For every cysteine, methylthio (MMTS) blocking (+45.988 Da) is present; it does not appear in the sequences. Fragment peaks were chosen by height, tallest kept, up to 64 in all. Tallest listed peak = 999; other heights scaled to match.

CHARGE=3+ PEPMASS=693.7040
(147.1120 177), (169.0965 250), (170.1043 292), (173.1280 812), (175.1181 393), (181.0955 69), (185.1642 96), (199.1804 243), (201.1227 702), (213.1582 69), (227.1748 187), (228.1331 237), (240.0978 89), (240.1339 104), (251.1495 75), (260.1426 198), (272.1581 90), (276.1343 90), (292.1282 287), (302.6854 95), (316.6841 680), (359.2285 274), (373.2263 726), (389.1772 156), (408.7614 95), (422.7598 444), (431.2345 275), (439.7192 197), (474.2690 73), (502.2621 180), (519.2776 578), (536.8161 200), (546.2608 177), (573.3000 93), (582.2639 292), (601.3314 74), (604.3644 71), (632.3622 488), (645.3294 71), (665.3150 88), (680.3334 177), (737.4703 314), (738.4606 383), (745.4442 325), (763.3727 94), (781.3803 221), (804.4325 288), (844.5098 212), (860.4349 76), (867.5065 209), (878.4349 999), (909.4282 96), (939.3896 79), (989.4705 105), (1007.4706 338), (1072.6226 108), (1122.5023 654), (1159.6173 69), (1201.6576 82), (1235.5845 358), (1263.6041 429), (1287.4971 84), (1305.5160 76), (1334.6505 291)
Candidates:
1. QRPHLIVLDEPTNYLDR [99%]
Mods: none
Formula: C92H147N27O28
Calculated monoisotopic mass: 2078.0909 Da
Error: -0.3 ppm
Explained intensity: 55%
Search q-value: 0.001
Neutral mass: 2078.090 Da
Order not shown by the fragments: Q1-H4, N13-D16
Annotation:
m/z 175.1181: y1 +R
m/z 680.3334: y5
m/z 781.3803: y6 +T
m/z 878.4349: y7 +P
m/z 439.7192: y7^2+
m/z 1007.4706: y8 +E
m/z 1122.5023: y9 +D
m/z 1235.5845: y10 +L
m/z 1334.6505: y11 +V
m/z 519.2776: b4
m/z 260.1426: b4^2+
m/z 632.3622: b5 +L
m/z 316.6841: b5^2+
m/z 745.4442: b6 +I
m/z 373.2263: b6^2+
m/z 844.5098: b7 +V
m/z 422.7598: b7^2+
m/z 1072.6226: b9 +LD
m/z 536.8161: b9^2+
m/z 1201.6576: b10 +E
m/z 601.3314: b10^2+
m/z 763.3727: y6-H2O
m/z 989.4705: y8-H2O
m/z 604.3644: a5
m/z 185.1642: IV-CO internal
m/z 199.1804: LI-CO internal
m/z 213.1582: IV internal
m/z 227.1748: LI internal
m/z 251.1495: HL internal

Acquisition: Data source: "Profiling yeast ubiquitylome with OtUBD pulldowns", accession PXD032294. In terms of species, the sample is from Saccharomyces cerevisiae. Sample details: material: whole cell lysate, affinity pulldown eluate; medium: YPD; time: mid-exponential phase. Proteolytic enzyme: trypsin. The instrument was Q Exactive.